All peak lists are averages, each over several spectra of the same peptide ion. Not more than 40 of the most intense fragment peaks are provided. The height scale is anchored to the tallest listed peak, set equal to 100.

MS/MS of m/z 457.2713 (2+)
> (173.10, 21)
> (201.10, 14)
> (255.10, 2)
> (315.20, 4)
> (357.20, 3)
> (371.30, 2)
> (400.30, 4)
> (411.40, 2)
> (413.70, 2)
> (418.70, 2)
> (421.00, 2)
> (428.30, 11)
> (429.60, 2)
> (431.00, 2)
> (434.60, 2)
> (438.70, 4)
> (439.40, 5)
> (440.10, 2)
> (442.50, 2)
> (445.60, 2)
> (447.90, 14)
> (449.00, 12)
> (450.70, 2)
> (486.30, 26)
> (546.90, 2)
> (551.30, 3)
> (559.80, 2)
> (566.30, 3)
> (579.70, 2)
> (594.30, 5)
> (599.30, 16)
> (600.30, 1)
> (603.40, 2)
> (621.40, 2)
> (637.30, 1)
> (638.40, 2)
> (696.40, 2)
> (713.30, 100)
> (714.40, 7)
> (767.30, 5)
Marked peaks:
* 486.30 = y(4)
* 599.30 = y(5)
* 713.30 = y(6)
* 357.20 = y(6)++
* 201.10 = b(2)
* 315.20 = b(3)
* 428.30 = b(4)
* 767.30 = b(7)
* 371.30 = y(3)-H2O
* 621.40 = b(6)-NH3
* 173.10 = a(2)
* 400.30 = a(4)
* 447.90 = precursor-H2O++
* 600.30 = y(5) iso1
* 714.40 = y(6) iso1
Leading candidate: SLNIPIEK (prob. 0.99)
Modifications: none; Elemental formula: C41H72N10O13; Intensity explained: 78%; Backbone bonds with an ion: 4 of 7; Protein: Tyrosine--tRNA ligase, cytoplasmic (tys1, O14055); Residues: 105-112; Taxon: Schizosaccharomyces pombe; Residues whose order the peaks leave open: S1-L2, P5-E7

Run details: The sample originates from Schizosaccharomyces pombe. Fragmentation mode: CID. The fragment scans are low resolution (about ±0.5 m/z).